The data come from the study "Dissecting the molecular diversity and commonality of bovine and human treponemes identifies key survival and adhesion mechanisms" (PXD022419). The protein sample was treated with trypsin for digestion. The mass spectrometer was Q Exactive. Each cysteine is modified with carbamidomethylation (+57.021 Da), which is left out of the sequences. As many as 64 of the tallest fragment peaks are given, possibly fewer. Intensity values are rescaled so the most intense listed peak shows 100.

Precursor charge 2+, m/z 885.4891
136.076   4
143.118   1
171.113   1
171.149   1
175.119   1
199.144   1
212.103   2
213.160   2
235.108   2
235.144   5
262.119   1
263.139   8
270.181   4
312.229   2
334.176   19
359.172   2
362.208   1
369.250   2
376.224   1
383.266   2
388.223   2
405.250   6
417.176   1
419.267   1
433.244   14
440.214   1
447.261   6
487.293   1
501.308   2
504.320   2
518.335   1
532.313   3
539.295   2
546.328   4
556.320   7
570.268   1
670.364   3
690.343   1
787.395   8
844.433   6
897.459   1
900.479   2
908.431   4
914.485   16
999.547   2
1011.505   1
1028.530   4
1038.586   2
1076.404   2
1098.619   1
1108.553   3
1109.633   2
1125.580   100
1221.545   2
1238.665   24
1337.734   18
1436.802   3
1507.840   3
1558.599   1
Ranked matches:
- VYAVVLPNPFNPANVR (prob. 99%)
Modifications: none | Bonds covered: 10 of 15 | Protein: FG-GAP repeat protein (FUT82_11210, A0A0B7GQC8) | Residues: 147-162 | Observed mass: 1768.964 Da
Assigned peaks: 136.076 (imm Y); 143.118 (int AV-CO); 171.113 (int AV); 171.149 (int VV-CO); 175.119 (y1); 199.144 (int VV); 212.103 (int PN); 213.160 (int VL); 235.108 (int YA); 235.144 (a2); 262.119 (int FN); 263.139 (b2); 270.181 (int AVV); 312.229 (int VVL); 334.176 (b3); 359.172 (int NPF); 383.266 (int AVVL); 405.250 (a4); 433.244 (b4); 504.320 (a5); 532.313 (b5); 539.295 (y5-NH3); 556.320 (y5); 570.268 (int PNPFN); 670.364 (y6); 897.459 (y8-NH3); 914.485 (y8); 1011.505 (y9-NH3); 1028.530 (y9); 1108.553 (y10-NH3); 1125.580 (y10); 1238.665 (y11); 1337.734 (y12); 1436.802 (y13); 1507.840 (y14)